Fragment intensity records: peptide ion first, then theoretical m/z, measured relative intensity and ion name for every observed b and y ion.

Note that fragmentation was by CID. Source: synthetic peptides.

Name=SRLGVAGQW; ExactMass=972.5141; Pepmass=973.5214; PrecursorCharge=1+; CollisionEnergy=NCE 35
769.432, 100 [b8]
641.373, 33 [b7]
730.388, 19 [y7]
584.352, 18 [b6]
513.314, 16 [b5]
461.214, 15 [y4]
886.489, 12 [y8]
617.304, 5 [y6]
357.224, 5 [b3]
333.156, 5 [y2]
390.177, 4 [y3]
414.246, 4 [b4]
560.283, 4 [y5]
END

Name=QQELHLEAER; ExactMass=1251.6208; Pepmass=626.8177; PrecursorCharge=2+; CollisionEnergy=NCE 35
504.241, 100 [y4]
754.384, 93 [y6]
996.511, 90 [y8]
867.468, 66 [y7]
499.251, 60 [b4]
375.199, 56 [y3]
375.201, 56 [b6^2]
1078.516, 45 [b9]
749.394, 43 [b6]
377.696, 33 [y6^2]
1124.569, 32 [y9]
475.241, 28 [b8^2]
949.474, 23 [b8]
636.310, 21 [b5]
304.162, 18 [y2]
257.124, 17 [b2]
878.437, 15 [b7]
309.166, 12 [y5^2]
386.167, 7 [b3]
318.659, 6 [b5^2]
END

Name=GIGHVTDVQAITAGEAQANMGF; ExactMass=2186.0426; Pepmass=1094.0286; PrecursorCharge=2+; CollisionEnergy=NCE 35
1263.669, 100 [b13]
924.388, 83 [y9]
978.500, 82 [b10]
907.463, 72 [b9]
1449.733, 72 [b15]
982.978, 69 [b20^2]
1192.632, 62 [b12]
995.425, 58 [y10]
779.405, 48 [b8]
1408.653, 46 [y14]
1520.770, 45 [b16]
738.324, 36 [y7]
1280.594, 35 [y13]
917.458, 32 [b19^2]
1011.489, 31 [b21^2]
1209.557, 29 [y12]
680.336, 28 [b7]
1008.976, 28 [y20^2]
1320.691, 26 [b14]
1719.866, 24 [b18]
1648.829, 23 [b17]
860.437, 21 [b18^2]
667.287, 19 [y6]
539.228, 15 [y5]
867.367, 13 [y8]
1507.721, 11 [y15]
464.262, 9 [b5]
980.465, 9 [y19^2]
824.918, 7 [b17^2]
725.370, 7 [b15^2]
468.191, 6 [y4]
1723.796, 6 [y17]
565.309, 4 [b6]
546.296, 3 [b11^2]
1096.473, 3 [y11]
354.148, 3 [y3]
632.338, 2 [b13^2]
1622.748, 2 [y16]
1822.864, 2 [y18]
END

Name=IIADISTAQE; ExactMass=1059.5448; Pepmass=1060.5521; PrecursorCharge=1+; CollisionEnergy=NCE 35
913.499, 100 [b9]
785.440, 92 [b8]
834.384, 24 [y8]
714.403, 22 [b7]
648.320, 20 [y6]
763.347, 17 [y7]
535.236, 15 [y5]
526.324, 10 [b5]
413.239, 9 [b4]
613.356, 9 [b6]
448.204, 4 [y4]
947.468, 2 [y9]
347.156, 1 [y3]
298.213, 1 [b3]
END

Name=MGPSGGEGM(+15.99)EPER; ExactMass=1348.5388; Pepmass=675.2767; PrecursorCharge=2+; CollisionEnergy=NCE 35
581.246, 100 [y11^2]
609.756, 31 [y12^2]
977.399, 21 [y9]
734.314, 19 [y6]
401.214, 17 [y3]
920.378, 14 [y8]
863.356, 9 [y7]
949.339, 8 [b10]
616.240, 7 [b7]
1064.431, 6 [y10]
530.257, 6 [y4]
430.175, 3 [b5]
1175.434, 3 [b12]
820.296, 3 [b9]
1218.505, 3 [y12]
1161.484, 2 [y11]
487.197, 2 [b6]
373.154, 2 [b4]
286.122, 2 [b3]
1046.392, 1 [b11]
489.203, 1 [y9^2]
304.162, 1 [y2]
460.693, 1 [y8^2]
677.292, 1 [y5]
END

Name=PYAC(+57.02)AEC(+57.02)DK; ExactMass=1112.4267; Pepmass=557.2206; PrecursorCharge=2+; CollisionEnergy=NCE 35
853.318, 100 [y7]
782.281, 31 [y6]
261.123, 20 [b2]
1016.381, 18 [y8]
622.250, 14 [y5]
332.160, 13 [b3]
422.170, 9 [y3]
967.328, 7 [b8]
492.191, 6 [b4]
692.271, 6 [b6]
551.213, 5 [y4]
508.694, 5 [y8^2]
262.140, 3 [y2]
852.302, 2 [b7]
391.644, 1 [y6^2]
563.228, 1 [b5]
427.163, 1 [y7^2]
276.110, 1 [y4^2]
END

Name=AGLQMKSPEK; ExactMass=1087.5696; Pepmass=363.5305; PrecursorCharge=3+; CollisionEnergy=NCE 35
480.763, 100 [y8^2]
129.066, 14 [b2]
460.240, 11 [y4]
424.221, 11 [y7^2]
373.208, 6 [y3]
471.739, 6 [b9^2]
242.150, 6 [b3]
501.249, 5 [b5]
315.176, 4 [b6^2]
294.671, 4 [y5^2]
147.113, 3 [y1]
719.376, 3 [y6]
588.335, 2 [y5]
230.624, 2 [y4^2]
370.208, 2 [b4]
407.218, 1 [b8^2]
187.108, 1 [y3^2]
629.344, 1 [b6]
716.376, 1 [b7]
276.155, 1 [y2]
847.434, 1 [y7]
813.429, 1 [b8]
360.191, 1 [y6^2]
END

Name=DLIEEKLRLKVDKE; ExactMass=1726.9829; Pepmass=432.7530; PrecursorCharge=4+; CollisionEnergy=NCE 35
500.631, 100 [y12^3]
500.811, 100 [y8^2]
462.937, 7 [y11^3]
229.118, 4 [b2]
527.651, 3 [b13^3]
419.922, 3 [y10^3]
538.326, 3 [y13^3]
629.380, 3 [y10^2]
421.237, 2 [b7^2]
296.515, 1 [y7^3]
376.908, 1 [y9^3]
693.901, 1 [y11^2]
490.251, 1 [y4]
245.629, 1 [y4^2]
342.202, 1 [b3]
619.877, 1 [b10^2]
391.182, 1 [y3]
276.155, 1 [y2]
564.859, 1 [y9^2]
148.060, 1 [y1]
555.830, 1 [b9^2]
471.245, 1 [b4]
334.210, 1 [y8^3]
484.952, 1 [b12^3]
499.287, 1 [b8^2]
413.587, 1 [b10^3]
244.481, 1 [y6^3]
600.288, 1 [b5]
444.269, 1 [y7^2]
366.219, 1 [y6^2]
446.610, 1 [b11^3]
731.430, 1 [y6]
726.925, 1 [b12^2]
750.443, 1 [y12^2]
618.346, 1 [y5]
309.676, 1 [y5^2]
364.695, 1 [b6^2]
333.194, 1 [b8^3]
196.095, 1 [y3^2]
1000.615, 1 [y8]
841.467, 1 [b7]
728.383, 1 [b6]
790.972, 1 [b13^2]
887.531, 1 [y7]
206.787, 1 [y5^3]
END

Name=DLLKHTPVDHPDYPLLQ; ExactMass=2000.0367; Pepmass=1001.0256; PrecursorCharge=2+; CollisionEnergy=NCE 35
927.991, 100 [b16^2]
982.499, 45 [y8]
1019.552, 31 [b9]
1156.611, 30 [b10]
1531.754, 30 [y13]
1293.647, 27 [y11]
1368.691, 24 [b12]
845.440, 23 [y7]
871.449, 18 [b15^2]
633.361, 17 [y5]
708.404, 15 [b6]
470.297, 14 [y4]
1394.695, 11 [y12]
943.512, 10 [y16^2]
904.525, 6 [b8]
766.381, 6 [y13^2]
886.970, 6 [y15^2]
1097.526, 5 [y9]
748.388, 4 [y6]
830.428, 3 [y14^2]
814.907, 3 [b14^2]
684.849, 2 [b12^2]
1253.664, 2 [b11]
805.457, 2 [b7]
1741.891, 1 [b15]
342.202, 1 [b3]
1196.595, 1 [y10]
607.356, 1 [b5]
627.336, 1 [b11^2]
1854.975, 1 [b16]
1659.849, 1 [y14]
647.327, 1 [y11^2]
510.280, 1 [b9^2]
598.801, 1 [y10^2]
373.245, 1 [y3]
549.267, 1 [y9^2]
1628.807, 1 [b14]
1772.933, 1 [y15]
END